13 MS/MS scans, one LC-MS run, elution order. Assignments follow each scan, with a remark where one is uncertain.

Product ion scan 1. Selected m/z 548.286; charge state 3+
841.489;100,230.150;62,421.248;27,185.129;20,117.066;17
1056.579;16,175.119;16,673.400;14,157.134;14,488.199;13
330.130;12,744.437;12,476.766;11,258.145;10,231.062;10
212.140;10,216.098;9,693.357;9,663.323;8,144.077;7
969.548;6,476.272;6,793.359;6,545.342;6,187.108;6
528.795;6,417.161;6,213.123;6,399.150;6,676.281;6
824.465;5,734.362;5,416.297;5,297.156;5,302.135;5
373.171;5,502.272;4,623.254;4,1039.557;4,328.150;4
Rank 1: [Carbamidomethyl]-SLDDVSQPAQELKR
P(correct): 70%
Alternative assignments: something unlisted (30%)
Peaks accounted for: 117.066 is a1+, 175.119 is y1+, 187.108 is internal VS, 216.098 is internal SQ, 230.150 is a2+, 231.062 is internal DD, 258.145 is b2+, 297.156 is internal QPA, 302.135 is internal DVS, 330.130 is internal DDV, 373.171 is b3+, 416.297 is y3+, 417.161 is internal DDVS, 421.248 is y7++, 476.272 is y8-H2O++, 476.766 is y8-NH3++, 488.199 is b4+, 528.795 is y9++, 545.342 is y4+, 673.400 is y5+, 693.357 is y12++, 744.437 is y6+, 824.465 is y7-NH3+, 841.489 is y7+, 969.548 is y8+, 1039.557 is y9-NH3+, 1056.579 is y9+

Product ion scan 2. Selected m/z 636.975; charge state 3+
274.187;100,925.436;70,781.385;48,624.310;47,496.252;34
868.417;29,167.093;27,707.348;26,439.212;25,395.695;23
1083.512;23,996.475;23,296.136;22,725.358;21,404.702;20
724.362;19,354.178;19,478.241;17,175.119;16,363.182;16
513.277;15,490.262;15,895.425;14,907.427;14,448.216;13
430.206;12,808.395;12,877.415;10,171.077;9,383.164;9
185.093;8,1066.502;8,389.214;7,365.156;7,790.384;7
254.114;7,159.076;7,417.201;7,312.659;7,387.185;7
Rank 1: [Carbamidomethyl]-HTSLQTTSAGSGSFTDVR
P(correct): 65%
Alternative assignments: H[Carbamidomethyl]TSLQTTSAGSGSFTDVR (10%); something unlisted (25%)
Too few site-determining ions to place the modification firmly.
Peaks accounted for (top candidate): 159.076 is internal SA, 167.093 is a1+, 175.119 is y1+, 274.187 is y2+, 296.136 is b2+, 312.659 is b5++, 354.178 is b6-H2O++, 363.182 is b6++, 365.156 is b3-H2O+, 383.164 is b3+, 389.214 is y3+, 404.702 is b7-H2O++, 448.216 is b8-H2O++, 478.241 is b4-H2O+, 490.262 is y4+, 496.252 is b4+, 624.310 is b5+, 724.362 is y6+, 725.358 is b6+, 781.385 is y7+, 808.395 is b7-H2O+, 868.417 is y8+, 895.425 is b8-H2O+, 907.427 is y9-H2O+, 925.436 is y9+, 996.475 is y10+, 1083.512 is y11+

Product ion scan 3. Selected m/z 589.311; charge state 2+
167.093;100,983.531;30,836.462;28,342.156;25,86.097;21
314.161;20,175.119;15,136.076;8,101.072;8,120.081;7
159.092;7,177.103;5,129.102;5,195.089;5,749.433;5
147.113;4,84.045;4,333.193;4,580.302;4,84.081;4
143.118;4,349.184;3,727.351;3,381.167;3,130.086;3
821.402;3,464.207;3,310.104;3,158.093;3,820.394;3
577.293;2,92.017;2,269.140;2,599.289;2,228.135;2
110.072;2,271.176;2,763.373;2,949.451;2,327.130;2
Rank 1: H[Carbamidomethyl]FSGLQYLR
P(correct): 50%
Alternative assignments: [Carbamidomethyl]-HFSGLQYLR (35%)
Too few site-determining ions to place the modification firmly.
Peaks accounted for (top candidate): 84.045 is imm(Q-NH3), 86.097 is imm(L/I), 101.072 is imm(Q), 110.072 is imm(H), 120.081 is imm(F), 136.076 is imm(Y), 158.093 is y1-NH3+, 167.093 is a1+, 175.119 is y1+, 271.176 is y2-NH3+, 314.161 is a2+, 342.156 is b2+, 580.302 is parent-H2O++, 599.289 is b5+, 727.351 is b6+, 749.433 is y6+, 836.462 is y7+, 983.531 is y8+

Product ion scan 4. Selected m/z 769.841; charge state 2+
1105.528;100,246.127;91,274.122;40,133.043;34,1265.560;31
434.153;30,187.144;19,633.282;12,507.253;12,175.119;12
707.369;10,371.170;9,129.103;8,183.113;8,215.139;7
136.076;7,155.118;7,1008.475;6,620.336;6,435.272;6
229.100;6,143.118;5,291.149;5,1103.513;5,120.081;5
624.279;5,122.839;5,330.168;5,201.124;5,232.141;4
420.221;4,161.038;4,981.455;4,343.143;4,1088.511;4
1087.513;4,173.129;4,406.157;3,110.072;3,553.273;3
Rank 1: C[Carbamidomethyl]LC[Carbamidomethyl]PD[Dehydrated]GFSLSSTGR
P(correct): 85%
Alternative assignments: something unlisted (15%)
PTMs: carbamidomethylation on C1, carbamidomethylation on C3 and dehydration on D5
Monoisotopic mass: 1537.6653 Da
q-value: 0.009
Peaks accounted for: 120.081 is imm(F), 133.043 is a1+, 173.129 is internal SL-CO, 175.119 is y1+, 183.113 is internal SL-H2O, 201.124 is internal SL, 232.141 is y2+, 246.127 is a2+, 274.122 is b2+, 406.157 is a3+, 420.221 is y4+, 434.153 is b3+, 507.253 is y5+, 553.273 is y11++, 620.336 is y6+, 624.279 is y12-H2O++, 633.282 is y12++, 707.369 is y7+, 1008.475 is y10+, 1087.513 is y11-H2O+, 1088.511 is y11-NH3+, 1105.528 is y11+, 1265.560 is y12+

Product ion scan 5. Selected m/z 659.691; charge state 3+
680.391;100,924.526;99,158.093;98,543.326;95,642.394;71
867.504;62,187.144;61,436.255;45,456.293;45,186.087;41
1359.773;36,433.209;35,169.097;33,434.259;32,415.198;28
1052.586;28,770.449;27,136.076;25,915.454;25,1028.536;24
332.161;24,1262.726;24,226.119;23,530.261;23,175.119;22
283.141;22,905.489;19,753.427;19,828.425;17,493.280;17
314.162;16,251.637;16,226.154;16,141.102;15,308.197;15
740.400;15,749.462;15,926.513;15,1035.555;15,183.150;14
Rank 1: [Carbamidomethyl]-GAPAYTPPLQGPQVSPLAR
P(correct): 70%
Alternative assignments: something unlisted (30%)
Peaks accounted for: 136.076 is imm(Y), 141.102 is internal AP-CO, 158.093 is a2+, 169.097 is internal AP, 175.119 is y1+, 186.087 is b2+, 226.119 is internal PQ, 283.141 is b3+, 308.197 is internal PPL, 332.161 is internal PAY, 433.209 is internal PAYT, 434.259 is y8++, 436.255 is internal PPLQ, 456.293 is y4+, 493.280 is internal PPLQG, 530.261 is internal PAYTP, 543.326 is y5+, 642.394 is y6+, 680.391 is y13++, 753.427 is y7-NH3+, 770.449 is y7+, 867.504 is y8+, 924.526 is y9+, 1035.555 is y10-NH3+, 1052.586 is y10+, 1262.726 is y12+, 1359.773 is y13+

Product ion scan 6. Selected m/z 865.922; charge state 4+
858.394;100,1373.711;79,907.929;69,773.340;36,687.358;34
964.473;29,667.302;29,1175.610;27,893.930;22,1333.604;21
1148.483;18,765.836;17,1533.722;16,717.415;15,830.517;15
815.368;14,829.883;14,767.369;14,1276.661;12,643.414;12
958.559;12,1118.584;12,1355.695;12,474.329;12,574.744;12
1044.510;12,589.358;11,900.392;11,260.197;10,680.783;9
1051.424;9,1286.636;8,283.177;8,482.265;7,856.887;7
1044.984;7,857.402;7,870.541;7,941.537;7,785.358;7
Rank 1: no reliable match

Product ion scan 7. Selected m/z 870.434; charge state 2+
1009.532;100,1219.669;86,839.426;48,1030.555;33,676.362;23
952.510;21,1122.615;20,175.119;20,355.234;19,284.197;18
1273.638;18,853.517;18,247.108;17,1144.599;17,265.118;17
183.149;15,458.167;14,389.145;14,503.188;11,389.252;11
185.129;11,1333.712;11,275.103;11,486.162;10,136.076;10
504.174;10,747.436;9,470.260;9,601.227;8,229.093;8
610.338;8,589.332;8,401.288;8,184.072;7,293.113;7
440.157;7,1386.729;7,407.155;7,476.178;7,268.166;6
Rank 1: Q[Deamidated]YNNPIGLYSAETLR
P(correct): 95%
Alternative assignments: none
PTMs: deamidation on Q1
Monoisotopic mass: 1738.8526 Da
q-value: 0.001
Peaks accounted for: 136.076 is imm(Y), 175.119 is y1+, 229.093 is internal NN, 265.118 is a2+, 268.166 is internal PIG, 275.103 is b2-H2O+, 284.197 is internal IGL, 293.113 is b2+, 389.145 is b3-H2O+, 389.252 is y3+, 407.155 is b3+, 503.188 is b4-H2O+, 504.174 is b4-NH3+, 589.332 is y5+, 601.227 is b5-NH3+, 610.338 is y11++, 676.362 is y6+, 839.426 is y7+, 952.510 is y8+, 1009.532 is y9+, 1122.615 is y10+, 1219.669 is y11+, 1333.712 is y12+

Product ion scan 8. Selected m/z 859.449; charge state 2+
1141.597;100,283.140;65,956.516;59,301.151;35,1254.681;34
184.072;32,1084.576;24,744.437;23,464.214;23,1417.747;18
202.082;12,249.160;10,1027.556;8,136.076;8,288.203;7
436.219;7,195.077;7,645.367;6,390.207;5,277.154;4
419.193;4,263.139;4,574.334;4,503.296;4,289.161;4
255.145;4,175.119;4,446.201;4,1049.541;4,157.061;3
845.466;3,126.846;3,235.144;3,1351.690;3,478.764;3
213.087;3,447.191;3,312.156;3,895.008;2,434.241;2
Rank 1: [Carbamidomethyl]-GSVYIGGAPDVAALTGGR
P(correct): 70%
Alternative assignments: something unlisted (30%)
Peaks accounted for: 136.076 is imm(Y), 175.119 is y1+, 184.072 is b2-H2O+, 202.082 is b2+, 213.087 is internal PD, 235.144 is internal VY-CO, 249.160 is internal YI-CO, 263.139 is internal VY, 277.154 is internal YI, 283.140 is b3-H2O+, 289.161 is y3+, 301.151 is b3+, 312.156 is internal PDV, 390.207 is y4+, 436.219 is a4+, 446.201 is b4-H2O+, 464.214 is b4+, 478.764 is y10++, 503.296 is y5+, 574.334 is y6+, 645.367 is y7+, 744.437 is y8+, 956.516 is y10+, 1027.556 is y11+, 1084.576 is y12+, 1141.597 is y13+, 1254.681 is y14+, 1417.747 is y15+

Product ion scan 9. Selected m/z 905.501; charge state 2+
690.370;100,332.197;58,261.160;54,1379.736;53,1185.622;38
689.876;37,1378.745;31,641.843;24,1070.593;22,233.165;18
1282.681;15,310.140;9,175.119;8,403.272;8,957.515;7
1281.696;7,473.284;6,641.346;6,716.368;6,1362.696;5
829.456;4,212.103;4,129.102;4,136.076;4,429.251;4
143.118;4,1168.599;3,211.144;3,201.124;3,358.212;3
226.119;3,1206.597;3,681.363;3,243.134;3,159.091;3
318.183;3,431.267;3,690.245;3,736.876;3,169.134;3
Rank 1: LFAVPPN[Deamidated]LQLNEQGLR
P(correct): 99%
Alternative assignments: none
PTMs: deamidation on N7
Monoisotopic mass: 1808.9785 Da
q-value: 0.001
Peaks accounted for: 175.119 is y1+, 233.165 is a2+, 261.160 is b2+, 310.140 is internal PPN[Deamidated], 318.183 is internal FAV, 332.197 is b3+, 403.272 is a4+, 431.267 is b4+, 473.284 is y4+, 641.843 is y11++, 681.363 is y12-H2O++, 690.370 is y12++, 716.368 is y6+, 829.456 is y7+, 957.515 is y8+, 1070.593 is y9+, 1168.599 is y10-NH3+, 1185.622 is y10+, 1282.681 is y11+, 1362.696 is y12-NH3+, 1379.736 is y12+

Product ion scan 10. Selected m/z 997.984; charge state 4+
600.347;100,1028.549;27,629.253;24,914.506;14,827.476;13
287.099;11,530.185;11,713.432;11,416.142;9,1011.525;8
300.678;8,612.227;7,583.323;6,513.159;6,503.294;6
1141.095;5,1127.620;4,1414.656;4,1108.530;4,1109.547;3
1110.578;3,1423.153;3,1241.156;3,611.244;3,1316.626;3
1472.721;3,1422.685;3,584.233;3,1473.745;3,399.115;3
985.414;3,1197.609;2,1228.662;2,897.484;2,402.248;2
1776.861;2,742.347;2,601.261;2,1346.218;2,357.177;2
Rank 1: DNENVINEFSSELEK[Glutaryl]HQLYIDETVNSNIPTNLR
P(correct): 30%
Alternative assignments: something unlisted (70%)
Peaks accounted for: 300.678 is y5++, 357.177 is internal INE, 402.248 is y3+, 503.294 is y4+, 583.323 is y5-NH3+, 600.347 is y5+, 713.432 is y6+, 827.476 is y7+, 897.484 is y8-NH3+, 914.506 is y8+, 1011.525 is y9-NH3+, 1028.549 is y9+, 1127.620 is y10+, 1228.662 is y11+, 1423.153 is b23-NH3++

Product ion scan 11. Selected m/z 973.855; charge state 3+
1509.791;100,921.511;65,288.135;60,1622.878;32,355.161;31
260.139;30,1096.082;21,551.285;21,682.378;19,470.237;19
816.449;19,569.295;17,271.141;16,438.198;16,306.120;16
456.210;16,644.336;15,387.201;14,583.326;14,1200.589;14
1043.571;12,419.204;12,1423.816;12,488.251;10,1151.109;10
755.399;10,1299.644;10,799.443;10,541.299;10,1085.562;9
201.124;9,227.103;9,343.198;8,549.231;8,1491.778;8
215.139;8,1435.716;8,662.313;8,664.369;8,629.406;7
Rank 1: TWVTLQPEQTILPLVDEALQH[Carbamidomethyl]TTTK
P(correct): 35%
Alternative assignments: something unlisted (65%)
Peaks accounted for: 201.124 is internal VT, 215.139 is internal TL, 227.103 is internal PE, 260.139 is a2+, 288.135 is b2+, 343.198 is internal TLQ, 355.161 is internal QPE, 387.201 is b3+, 456.210 is internal PEQT, 470.237 is b4-H2O+, 488.251 is b4+, 569.295 is internal PEQTI, 583.326 is b5-H2O+, 644.336 is y5+, 682.378 is internal PEQTIL, 755.399 is y13++, 1085.562 is y9+, 1096.082 is y19++, 1151.109 is y20-H2O++, 1200.589 is y10+, 1299.644 is y11+, 1491.778 is y13-H2O+, 1509.791 is y13+, 1622.878 is y14+

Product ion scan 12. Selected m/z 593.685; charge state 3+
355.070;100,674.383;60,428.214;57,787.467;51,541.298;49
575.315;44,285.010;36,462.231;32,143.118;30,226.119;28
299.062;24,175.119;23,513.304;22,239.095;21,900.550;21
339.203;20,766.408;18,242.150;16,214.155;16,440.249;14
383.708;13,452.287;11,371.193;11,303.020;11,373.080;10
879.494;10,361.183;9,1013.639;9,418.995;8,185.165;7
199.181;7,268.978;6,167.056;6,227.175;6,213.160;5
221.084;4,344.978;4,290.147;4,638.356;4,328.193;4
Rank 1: [Carbamidomethyl]-IAEGIPQLLIVLTADR
P(correct): 75%
Alternative assignments: something unlisted (25%)
Peaks accounted for: 143.118 is a1+, 175.119 is y1+, 185.165 is internal IV-CO, 199.181 is internal LL-CO, 213.160 is internal IV, 214.155 is a2+, 226.119 is internal PQ, 227.175 is internal LL, 242.150 is b2+, 290.147 is y2+, 339.203 is internal IPQ, 361.183 is y3+, 371.193 is b3+, 428.214 is b4+, 452.287 is internal IPQL, 462.231 is y4+, 513.304 is a5+, 541.298 is b5+, 575.315 is y5+, 638.356 is b6+, 674.383 is y6+, 766.408 is b7+, 787.467 is y7+, 879.494 is b8+, 900.550 is y8+, 1013.639 is y9+

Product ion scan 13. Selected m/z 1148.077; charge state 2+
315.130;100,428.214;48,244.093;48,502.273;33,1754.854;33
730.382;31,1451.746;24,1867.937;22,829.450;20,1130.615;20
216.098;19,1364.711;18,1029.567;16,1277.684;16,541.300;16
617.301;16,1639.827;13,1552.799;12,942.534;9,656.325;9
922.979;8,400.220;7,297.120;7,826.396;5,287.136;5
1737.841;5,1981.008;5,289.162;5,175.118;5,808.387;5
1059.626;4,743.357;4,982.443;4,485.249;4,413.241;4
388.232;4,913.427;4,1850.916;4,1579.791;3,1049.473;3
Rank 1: [Carbamidomethyl]-DAAIIDSTSSFTSLVLDNVNR
P(correct): 70%
Alternative assignments: something unlisted (30%)
Peaks accounted for: 175.118 is y1+, 216.098 is a2+, 244.093 is b2+, 287.136 is a3+, 289.162 is y2+, 297.120 is b3-H2O+, 315.130 is b3+, 388.232 is y3+, 400.220 is a4+, 413.241 is internal AIID, 428.214 is b4+, 485.249 is y4-NH3+, 502.273 is y4+, 541.300 is b5+, 617.301 is y5+, 656.325 is b6+, 730.382 is y6+, 743.357 is b7+, 826.396 is b8-H2O+, 829.450 is y7+, 913.427 is b9-H2O+, 942.534 is y8+, 1029.567 is y9+, 1130.615 is y10+, 1277.684 is y11+, 1364.711 is y12+, 1451.746 is y13+, 1552.799 is y14+, 1639.827 is y15+, 1737.841 is y16-NH3+, 1754.854 is y16+, 1850.916 is y17-NH3+, 1867.937 is y17+, 1981.008 is y18+

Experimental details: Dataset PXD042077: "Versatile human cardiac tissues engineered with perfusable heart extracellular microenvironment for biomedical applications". Origin (species): Sus scrofa domesticus. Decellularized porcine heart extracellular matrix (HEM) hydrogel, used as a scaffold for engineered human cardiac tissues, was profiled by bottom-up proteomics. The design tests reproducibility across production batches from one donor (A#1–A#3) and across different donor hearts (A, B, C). Experimental condition: material: decellularized heart extracellular matrix hydrogel. Proteolytic enzyme: trypsin. Measured on Q Exactive HF (HCD).